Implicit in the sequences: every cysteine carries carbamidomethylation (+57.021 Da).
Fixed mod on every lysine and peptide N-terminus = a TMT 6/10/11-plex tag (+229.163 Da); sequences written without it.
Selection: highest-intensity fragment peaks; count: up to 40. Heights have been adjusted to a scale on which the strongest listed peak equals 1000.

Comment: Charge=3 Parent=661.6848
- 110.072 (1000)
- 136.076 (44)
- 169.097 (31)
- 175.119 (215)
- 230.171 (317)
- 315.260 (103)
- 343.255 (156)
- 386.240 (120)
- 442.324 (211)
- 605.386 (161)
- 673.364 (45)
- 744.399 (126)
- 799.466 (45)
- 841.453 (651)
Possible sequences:
1. IVYGHLDDPAGQEIAR | 0.99
Molecular formula: C85[13C]4H140N23[15N]O27; Calculated mass: 1982.0424 Da; Mass error: -5.0 ppm; Intensity explained: 96%; Bond coverage: 8 of 15; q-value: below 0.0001; Protein: Aconitate hydratase, mitochondrial (aco2, Q6PEI6); Residues: 71-86; Neutral mass: 1982.033 Da; Stretches of unproven order: G4-H5, L6-D8, G11-A15
Ion assignments:
- 110.072 (1000) <immonium H>
- 136.076 (44) <immonium Y>
- 169.097 (31) <internal PA>
- 175.119 (215) <y1>
- 230.171 (317) <cleaved tag>
- 315.260 (103) <a1>
- 343.255 (156) <b1>
- 386.240 (120) <?>
- 442.324 (211) <b2>
- 605.386 (161) <b3>
- 673.364 (45) <y6>
- 744.399 (126) <y7>
- 799.466 (45) <b5>
- 841.453 (651) <y8>

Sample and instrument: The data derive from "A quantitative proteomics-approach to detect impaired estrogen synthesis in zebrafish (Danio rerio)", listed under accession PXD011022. The sample was taken from Danio rerio. Sample conditions: material: testis; time: 21 days exposure. Digestion was done with trypsin. The peptides were measured on Q Exactive.